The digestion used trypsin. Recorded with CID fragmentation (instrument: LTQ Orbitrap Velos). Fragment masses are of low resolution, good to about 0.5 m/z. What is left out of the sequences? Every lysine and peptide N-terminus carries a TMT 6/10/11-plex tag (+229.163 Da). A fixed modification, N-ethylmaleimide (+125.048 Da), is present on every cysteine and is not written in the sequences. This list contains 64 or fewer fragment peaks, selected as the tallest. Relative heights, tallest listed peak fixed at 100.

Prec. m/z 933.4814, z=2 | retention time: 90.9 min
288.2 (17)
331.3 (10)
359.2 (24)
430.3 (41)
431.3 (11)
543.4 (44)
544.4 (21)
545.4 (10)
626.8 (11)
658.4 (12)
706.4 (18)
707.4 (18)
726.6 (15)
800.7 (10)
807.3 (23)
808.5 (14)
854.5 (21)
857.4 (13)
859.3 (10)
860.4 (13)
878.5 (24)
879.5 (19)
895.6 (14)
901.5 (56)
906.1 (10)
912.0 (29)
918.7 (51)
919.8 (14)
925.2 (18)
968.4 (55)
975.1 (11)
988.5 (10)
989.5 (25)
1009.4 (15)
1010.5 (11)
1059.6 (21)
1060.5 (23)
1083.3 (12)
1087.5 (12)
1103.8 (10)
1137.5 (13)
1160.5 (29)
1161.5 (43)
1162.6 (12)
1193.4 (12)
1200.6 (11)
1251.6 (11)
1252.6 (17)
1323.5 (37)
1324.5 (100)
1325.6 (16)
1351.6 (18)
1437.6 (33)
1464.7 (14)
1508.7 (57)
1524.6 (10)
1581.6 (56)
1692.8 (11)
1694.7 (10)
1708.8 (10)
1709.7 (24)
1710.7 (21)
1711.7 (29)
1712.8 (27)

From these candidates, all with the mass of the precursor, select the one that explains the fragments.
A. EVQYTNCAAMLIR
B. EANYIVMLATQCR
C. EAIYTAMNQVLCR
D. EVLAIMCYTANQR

Choice C (EAIYTAMNQVLCR). Per candidate, the matched b and y ions number 2 for A, 5 for B, 13 for C and 1 for D.

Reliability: very strong, 99%
Matched peaks: y6 (857.4) | y7 (988.5) | y8 (1059.6) | y9 (1160.5) | y10 (1323.5) | b1 (359.2) | b2 (430.3) | b3 (543.4) | b4 (706.4) | b5 (807.3) | b6 (878.5) | b7 (1009.4) | b9 (1251.6) | b6-H2O (860.4) | a1 (331.3) | b2 isotope (431.3) | b3 isotope (544.4) | b7 isotope (1010.5)